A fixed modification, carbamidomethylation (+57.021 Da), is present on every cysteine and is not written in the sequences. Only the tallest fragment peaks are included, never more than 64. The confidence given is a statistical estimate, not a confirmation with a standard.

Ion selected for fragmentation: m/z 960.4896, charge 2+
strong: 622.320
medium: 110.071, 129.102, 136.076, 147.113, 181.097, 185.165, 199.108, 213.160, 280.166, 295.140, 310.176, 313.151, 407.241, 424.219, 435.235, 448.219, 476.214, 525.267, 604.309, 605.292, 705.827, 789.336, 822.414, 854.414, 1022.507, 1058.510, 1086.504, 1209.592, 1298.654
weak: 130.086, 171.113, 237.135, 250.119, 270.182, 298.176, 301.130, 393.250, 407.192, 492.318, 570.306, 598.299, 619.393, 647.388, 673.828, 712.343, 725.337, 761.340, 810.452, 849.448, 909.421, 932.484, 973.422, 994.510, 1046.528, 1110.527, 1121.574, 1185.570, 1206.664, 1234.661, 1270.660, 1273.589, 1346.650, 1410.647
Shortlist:
- VLPTVHYNM[Oxidation]GGIPTNYK [almost certain]
Modified residues: oxidation on M9 | Molecular formula: C87H134N22O25S | Calculated monoisotopic mass: 1918.9611 Da | Error: +1.8 ppm | Organism: Homo sapiens | Stretches of unproven order: V1-L2, P3-V5, N8-M9
Interpreted peaks:
110.071,immonium H
129.102,y1-18
130.086,y1-17
136.076,immonium Y
147.113,y1
171.113,internal-GI
181.097,internal-PT-18
185.165,a2
199.108,internal-PT
213.160,b2
237.135,internal-VH
280.166,internal-PTV-18
295.140,internal-PTN-18
298.176,internal-PTV
301.130,internal-HY
310.176,y2
313.151,internal-PTN
393.250,b4-18
407.192,y3-17
424.219,y3
435.235,internal-PTVH
476.214,internal-PTNY
492.318,b5-18
525.267,y4
598.299,internal-PTVHY
604.309,y5-18
605.292,y5-17
619.393,a6
622.320,y5
647.388,b6
673.828,y12-64^2+
705.827,y12^2+
712.343,internal-PTVHYN
810.452,b7
822.414,y15-64^2+
849.448,y8
854.414,y15^2+
932.484,y9-64
1046.528,y10-64
1110.527,y10
1121.574,b11-64
1185.570,b11
1209.592,y11-64
1234.661,b12-64
1270.660,a12
1273.589,y11
1298.654,b12
1346.650,y12-64
1410.647,y12

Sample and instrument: The analysed material came from Homo sapiens. Recorded for this sample: clinical group: histologically normal; time: adult; material: kidney; extract: basic reversed-phase peptide fractionation; method: basic reversed-phase fractionation, LTQ Orbitrap Velos; fraction: 01. The peptide ions were fragmented by HCD.